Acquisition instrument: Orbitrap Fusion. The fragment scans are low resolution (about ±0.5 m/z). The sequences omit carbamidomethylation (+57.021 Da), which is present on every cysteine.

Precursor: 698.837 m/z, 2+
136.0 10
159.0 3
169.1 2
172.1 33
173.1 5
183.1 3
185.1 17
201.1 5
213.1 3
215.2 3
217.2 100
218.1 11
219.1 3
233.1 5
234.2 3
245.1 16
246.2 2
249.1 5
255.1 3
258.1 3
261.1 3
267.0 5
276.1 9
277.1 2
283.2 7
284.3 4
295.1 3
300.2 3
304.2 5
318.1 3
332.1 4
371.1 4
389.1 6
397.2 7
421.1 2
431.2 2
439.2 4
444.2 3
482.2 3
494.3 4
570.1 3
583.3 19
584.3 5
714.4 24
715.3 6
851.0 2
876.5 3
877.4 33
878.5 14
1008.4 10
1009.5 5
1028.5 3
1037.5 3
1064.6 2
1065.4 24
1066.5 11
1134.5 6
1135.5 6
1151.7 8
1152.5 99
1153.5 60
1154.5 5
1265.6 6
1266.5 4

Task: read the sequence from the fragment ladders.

The neutral mass calculated from the precursor m/z 698.837 and charge 2+ is 1395.659 Da.

Start at 19.018 (water plus a proton) and follow the y series from the C-terminus:
y ion 185.1: +166.1 = a gap, left open
y ion 397.2: +212.1 = possibly D + P, or L/I + V
y ion 583.3: +186.1 = possibly W, or A + D, or E + G, or S + V
y ion 714.4: +131.1 = M
y ion 877.4: +163.0 = Y
y ion 1008.4: +131.0 = M
y ion 1065.4: +57.0 = G
y ion 1152.5: +87.1 = S
y ion 1265.6: +113.1 = L/I
Gap between the last y ion and the whole peptide (MH+): 131.1 = M

b ions read from the N-terminal end; the starting point is a proton (1.007):
b2 245.1: +244.1 = possibly D + E, or F + P, or L/I + M, or M(+15.99) + P
b3 332.1: +87.0 = S
b4 389.1: +57.0 = G

Result: MLSGMYM[gap 186.1][gap 212.1][gap 166.1], incomplete where a mass is shown. L is written for L/I.

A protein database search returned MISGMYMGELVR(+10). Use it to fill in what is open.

Gap 186.1 -> GE (186.064)
Gap 212.1 -> LV (212.152)
Gap 166.1 -> R(+10) (166.109)
Its calculated mass is 1395.659 Da, and the precursor gives 1395.659.

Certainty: confident
Ion assignments:
mz,ion
217.2,a2
1152.5,y10
1153.5,y10 13C
877.4,y7
1065.4,y9
714.4,y6
583.3,y5
185.1,y1
245.1,b2
878.5,y7 13C
1066.5,y9 13C
1008.4,y8
136.0,imm. Y
397.2,y3
389.1,b4
715.3,y6 13C
1265.6,y11
1134.5,y10-H2O
267.0,y2-NH3
304.2,a3
1009.5,y8 13C
584.3,y5 13C
1266.5,y11 13C
439.2,y7++
371.1,b4-H2O
332.1,b3